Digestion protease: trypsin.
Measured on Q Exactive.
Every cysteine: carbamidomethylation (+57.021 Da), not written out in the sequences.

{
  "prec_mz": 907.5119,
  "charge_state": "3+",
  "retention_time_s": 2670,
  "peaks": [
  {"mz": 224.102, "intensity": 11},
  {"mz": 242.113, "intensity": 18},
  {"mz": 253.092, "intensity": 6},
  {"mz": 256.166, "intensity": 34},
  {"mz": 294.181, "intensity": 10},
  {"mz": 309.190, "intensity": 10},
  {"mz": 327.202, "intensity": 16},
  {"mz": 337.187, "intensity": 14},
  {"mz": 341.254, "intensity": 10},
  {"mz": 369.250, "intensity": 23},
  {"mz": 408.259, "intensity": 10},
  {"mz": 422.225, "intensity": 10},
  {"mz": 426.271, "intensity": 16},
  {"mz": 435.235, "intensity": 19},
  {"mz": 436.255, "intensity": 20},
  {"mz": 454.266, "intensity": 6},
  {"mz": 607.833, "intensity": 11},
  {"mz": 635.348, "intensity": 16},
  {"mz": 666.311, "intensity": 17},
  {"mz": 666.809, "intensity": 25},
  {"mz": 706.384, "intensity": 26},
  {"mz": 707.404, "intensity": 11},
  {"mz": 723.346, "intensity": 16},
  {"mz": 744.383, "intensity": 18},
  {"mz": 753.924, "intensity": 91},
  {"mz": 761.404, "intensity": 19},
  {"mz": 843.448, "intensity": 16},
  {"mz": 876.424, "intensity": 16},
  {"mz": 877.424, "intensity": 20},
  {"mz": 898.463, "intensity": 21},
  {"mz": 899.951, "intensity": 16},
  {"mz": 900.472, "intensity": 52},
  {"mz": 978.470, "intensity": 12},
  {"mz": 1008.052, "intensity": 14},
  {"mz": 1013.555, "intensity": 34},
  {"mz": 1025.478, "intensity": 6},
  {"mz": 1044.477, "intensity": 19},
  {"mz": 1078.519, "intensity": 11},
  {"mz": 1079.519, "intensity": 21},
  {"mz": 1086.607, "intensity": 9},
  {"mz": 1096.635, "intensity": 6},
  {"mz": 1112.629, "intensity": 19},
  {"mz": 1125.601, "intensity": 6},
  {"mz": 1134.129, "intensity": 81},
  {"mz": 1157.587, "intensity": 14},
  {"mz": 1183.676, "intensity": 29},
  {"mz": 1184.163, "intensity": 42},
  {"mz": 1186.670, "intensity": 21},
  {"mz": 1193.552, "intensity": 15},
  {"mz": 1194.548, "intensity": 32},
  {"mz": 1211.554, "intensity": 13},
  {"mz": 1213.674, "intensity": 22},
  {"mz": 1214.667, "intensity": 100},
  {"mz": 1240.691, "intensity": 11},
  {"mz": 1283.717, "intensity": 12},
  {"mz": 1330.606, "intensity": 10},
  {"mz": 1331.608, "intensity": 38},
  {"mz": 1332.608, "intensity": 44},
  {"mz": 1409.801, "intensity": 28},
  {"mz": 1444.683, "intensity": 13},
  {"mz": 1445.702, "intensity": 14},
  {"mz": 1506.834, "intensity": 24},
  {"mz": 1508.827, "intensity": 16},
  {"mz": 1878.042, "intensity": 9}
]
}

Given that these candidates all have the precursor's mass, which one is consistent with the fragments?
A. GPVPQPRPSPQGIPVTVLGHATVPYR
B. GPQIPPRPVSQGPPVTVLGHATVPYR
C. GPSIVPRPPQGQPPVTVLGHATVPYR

C (GPSIVPRPPQGQPPVTVLGHATVPYR).

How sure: high, 90%
Fragment assignments: 224.10 b3-H2O; 242.11 b3; 294.18 int. PPV; 337.19 b4-H2O; 422.23 y7++; 426.27 a5; 435.24 y3; 436.26 b5-H2O; 454.27 b5; 607.83 b12++; 635.35 y5; 706.38 y6; 753.92 y14++; 843.45 y7; 900.47 y8; 1008.05 b20++; 1013.56 y9; 1086.61 b11; 1112.63 y10; 1125.60 y21-NH3++; 1134.13 y21++; 1183.68 y22++; 1186.67 a12; 1213.67 y11; 1214.67 b12; 1283.72 y24++; 1409.80 y13; 1506.83 y14; 1878.04 b19